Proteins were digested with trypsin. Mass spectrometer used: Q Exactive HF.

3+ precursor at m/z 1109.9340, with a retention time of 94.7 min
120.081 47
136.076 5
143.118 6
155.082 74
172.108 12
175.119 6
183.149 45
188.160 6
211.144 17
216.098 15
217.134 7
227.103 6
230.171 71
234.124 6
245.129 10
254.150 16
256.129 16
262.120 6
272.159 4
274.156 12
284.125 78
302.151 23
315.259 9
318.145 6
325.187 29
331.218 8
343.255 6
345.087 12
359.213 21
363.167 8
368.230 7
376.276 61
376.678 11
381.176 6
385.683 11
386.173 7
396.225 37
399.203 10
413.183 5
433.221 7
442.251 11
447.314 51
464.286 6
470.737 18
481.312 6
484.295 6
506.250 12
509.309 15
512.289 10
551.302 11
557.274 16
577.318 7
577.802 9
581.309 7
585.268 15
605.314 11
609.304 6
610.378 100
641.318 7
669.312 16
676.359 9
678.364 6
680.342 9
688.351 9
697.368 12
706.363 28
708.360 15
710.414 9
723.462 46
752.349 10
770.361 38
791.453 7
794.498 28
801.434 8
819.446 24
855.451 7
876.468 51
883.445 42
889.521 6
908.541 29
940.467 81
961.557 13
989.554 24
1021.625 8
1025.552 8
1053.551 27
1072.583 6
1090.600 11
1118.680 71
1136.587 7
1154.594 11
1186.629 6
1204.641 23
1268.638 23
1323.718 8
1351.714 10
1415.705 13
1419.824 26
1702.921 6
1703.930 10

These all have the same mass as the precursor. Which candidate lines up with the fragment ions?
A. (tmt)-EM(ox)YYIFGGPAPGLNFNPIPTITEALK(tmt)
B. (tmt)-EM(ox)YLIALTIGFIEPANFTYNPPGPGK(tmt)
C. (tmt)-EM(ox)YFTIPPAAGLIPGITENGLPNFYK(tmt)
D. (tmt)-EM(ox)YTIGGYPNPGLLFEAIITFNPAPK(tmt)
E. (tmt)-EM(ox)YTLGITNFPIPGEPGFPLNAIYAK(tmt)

E. Tally of matched b and y ions: 4 for A, 4 for B, 5 for C, 7 for D and 20 for E.

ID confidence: 99%
Ions assigned: y3 = 610.38, b6 = 940.47, PGE internal = 284.13, PG internal = 155.08, intact tag = 230.17, y8 = 1118.68, y1 = 376.28, b6-64 = 876.47, y2 = 447.31, F immonium = 120.08, y4 = 723.46, PI-28 internal = 183.15, b5 = 883.45, b4 = 770.36, PLNA internal = 396.23, PLN internal = 325.19, y6 = 908.54, y5 = 794.50, b4-64 = 706.36, b7 = 1053.55, y11 = 1419.82, b5-64 = 819.45, b7-64 = 989.55, PGF internal = 302.15, b9 = 1268.64, b9-64 = 1204.64, b1 = 359.21, PI internal = 211.14, TLG-18 internal = 254.15, b3 = 669.31, TN internal = 216.10, PGEPGF internal = 585.27, PLNAI internal = 509.31, b10 = 1415.71, b2 = 506.25, b2-64 = 442.25, b8-64 = 1090.60, b3-64 = 605.31, b8 = 1154.59, b10-64 = 1351.71, PGFPL internal = 512.29, b4-18 = 752.35, FP internal = 245.13, PGFP internal = 399.20, y11(2+) = 710.41, TNF internal = 363.17, a7 = 1025.55, a1 = 331.22, y7 = 1021.63, a3 = 641.32, b8-18 = 1136.59, a5 = 855.45, FP-28 internal = 217.13, EP internal = 227.10, PGEP internal = 381.18, NF internal = 262.12, NF-28 internal = 234.12, Y immonium = 136.08, TLG internal = 272.16